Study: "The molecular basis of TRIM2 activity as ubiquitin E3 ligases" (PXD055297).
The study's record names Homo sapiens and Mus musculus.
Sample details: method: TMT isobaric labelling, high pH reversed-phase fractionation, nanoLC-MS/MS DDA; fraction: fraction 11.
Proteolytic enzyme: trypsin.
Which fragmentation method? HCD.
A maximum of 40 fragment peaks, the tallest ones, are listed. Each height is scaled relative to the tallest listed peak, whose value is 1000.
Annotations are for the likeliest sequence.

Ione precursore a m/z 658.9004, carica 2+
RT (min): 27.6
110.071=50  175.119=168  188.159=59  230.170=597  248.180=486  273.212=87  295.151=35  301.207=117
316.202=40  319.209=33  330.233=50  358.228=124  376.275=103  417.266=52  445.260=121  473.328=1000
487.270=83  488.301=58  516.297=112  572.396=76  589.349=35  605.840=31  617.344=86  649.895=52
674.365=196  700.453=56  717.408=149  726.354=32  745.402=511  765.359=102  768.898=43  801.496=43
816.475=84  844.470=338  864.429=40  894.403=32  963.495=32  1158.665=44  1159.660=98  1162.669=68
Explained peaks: 230.17 [whole tag] | 273.21 [a1] | 301.21 [b1] | 330.23 [a2] | 358.23 [b2] | 376.28 [y1] | 417.27 [a3] | 445.26 [b3] | 473.33 [y2] | 488.30 [a4] | 516.30 [b4] | 572.40 [y3] | 589.35 [a5] | 617.34 [b5] | 649.90 [precursor-18(2+)] | 674.37 [b6] | 700.45 [y5] | 717.41 [a7] | 745.40 [b7] | 801.50 [y6] | 816.48 [a8] | 844.47 [b8]
Possible peptides:
1. (tmt)-AGSATGAVPK(tmt) [0.99]
Explained intensity: 73%
Cleavages seen: 9 of 9
Protein: Armadillo repeat-containing X-linked protein 2 (Armcx2, Q6A058)
Organism: Mus musculus
Observed mass: 1315.786 Da